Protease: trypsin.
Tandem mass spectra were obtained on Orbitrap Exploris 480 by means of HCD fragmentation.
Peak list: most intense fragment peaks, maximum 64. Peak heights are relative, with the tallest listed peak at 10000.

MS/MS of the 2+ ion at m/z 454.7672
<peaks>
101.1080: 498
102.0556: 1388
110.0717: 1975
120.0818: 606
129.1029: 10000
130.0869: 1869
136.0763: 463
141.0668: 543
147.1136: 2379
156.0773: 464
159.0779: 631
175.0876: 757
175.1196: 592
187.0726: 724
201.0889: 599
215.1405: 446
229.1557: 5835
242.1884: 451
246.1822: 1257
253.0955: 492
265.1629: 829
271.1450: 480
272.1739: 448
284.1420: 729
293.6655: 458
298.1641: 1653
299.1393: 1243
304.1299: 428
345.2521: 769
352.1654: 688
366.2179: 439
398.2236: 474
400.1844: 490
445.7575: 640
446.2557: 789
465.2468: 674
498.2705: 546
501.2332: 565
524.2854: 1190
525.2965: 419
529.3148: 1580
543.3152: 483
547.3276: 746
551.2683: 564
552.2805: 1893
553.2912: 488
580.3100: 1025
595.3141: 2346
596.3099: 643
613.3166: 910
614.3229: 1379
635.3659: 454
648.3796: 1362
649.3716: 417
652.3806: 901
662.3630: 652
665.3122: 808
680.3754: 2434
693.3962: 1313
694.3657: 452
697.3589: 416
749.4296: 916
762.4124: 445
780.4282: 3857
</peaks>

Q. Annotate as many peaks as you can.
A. 229.1557 -> y2+ +PL | 366.2179 -> y3+ +H | 580.3100 -> y5+ +VD | 693.3962 -> y6+ +I | 780.4282 -> y7+ +S | 543.3152 -> b5+ | 680.3754 -> b6+ +H | 762.4124 -> y7-H2O+ | 662.3630 -> b6-H2O+ | 101.1080 -> a1+ | 652.3806 -> a6+ | 445.7575 -> precursor-H2O++ | 446.2557 -> precursor-NH3++ | 352.1654 -> int(VDH) | 465.2468 -> int(IVDH) | 110.0717 -> immonium H

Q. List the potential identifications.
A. KSIVDHPL 99%

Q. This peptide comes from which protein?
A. Fumarate hydratase subunit alpha (SAMN02745219_00424, A0A1M6BKT2, Desulfofundulus thermosubterraneus), residues 108 to 115.

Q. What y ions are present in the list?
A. y2, y3, y5, y6 and y7.